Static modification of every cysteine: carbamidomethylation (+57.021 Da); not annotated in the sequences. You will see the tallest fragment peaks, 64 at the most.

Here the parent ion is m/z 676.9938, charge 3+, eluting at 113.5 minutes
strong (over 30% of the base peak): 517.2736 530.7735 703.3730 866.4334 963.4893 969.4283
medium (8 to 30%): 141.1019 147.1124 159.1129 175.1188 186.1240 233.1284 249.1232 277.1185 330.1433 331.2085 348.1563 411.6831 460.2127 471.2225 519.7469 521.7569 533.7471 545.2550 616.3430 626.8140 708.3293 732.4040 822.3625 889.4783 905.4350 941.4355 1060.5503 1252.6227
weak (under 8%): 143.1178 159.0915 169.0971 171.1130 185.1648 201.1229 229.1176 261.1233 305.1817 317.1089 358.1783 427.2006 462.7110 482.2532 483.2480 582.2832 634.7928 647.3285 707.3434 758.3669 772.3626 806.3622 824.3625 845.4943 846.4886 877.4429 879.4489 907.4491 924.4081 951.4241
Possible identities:
  FM[Oxidation]LHYNFPPYSVGEVGR - near certain, 99%
Elemental formula: C95H133N23O25S; Monoisotopic mass: 2027.9564 Da; Matched intensity: 69%; Cleavages seen: 10 of 16; Organism: Bdellovibrio bacteriovorus; Precursor neutral mass: 2027.960 Da; Stretches of unproven order: F1-H4, Y5-N6, G13-E14, V15-G16
Ions assigned: 175.1188 -> y1; 201.1229 -> internal EV-CO; 229.1176 -> internal EV; 233.1284 -> internal PY-CO; 261.1233 -> internal PY; 330.1433 -> internal PYS-H2O; 331.2085 -> y3; 348.1563 -> internal PYS; 358.1783 -> internal PPY; 411.6831 -> b6++; 482.2532 -> y9++; 517.2736 -> y5; 530.7735 -> y10++; 533.7471 -> b8++; 545.2550 -> b4; 616.3430 -> y6; 703.3730 -> y7; 758.3669 -> b6-CH4SO; 822.3625 -> b6; 866.4334 -> y8; 905.4350 -> b7-CH4SO; 941.4355 -> a7; 951.4241 -> b7-H2O; 963.4893 -> y9; 969.4283 -> b7; 1060.5503 -> y10

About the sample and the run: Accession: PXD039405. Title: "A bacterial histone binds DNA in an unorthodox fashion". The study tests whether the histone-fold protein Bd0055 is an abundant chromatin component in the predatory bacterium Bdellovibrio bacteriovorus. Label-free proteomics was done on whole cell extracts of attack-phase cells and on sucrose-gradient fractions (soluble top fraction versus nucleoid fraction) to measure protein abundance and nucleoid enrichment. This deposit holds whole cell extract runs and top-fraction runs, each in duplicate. Digestion enzyme: trypsin. Fragmentation | HCD.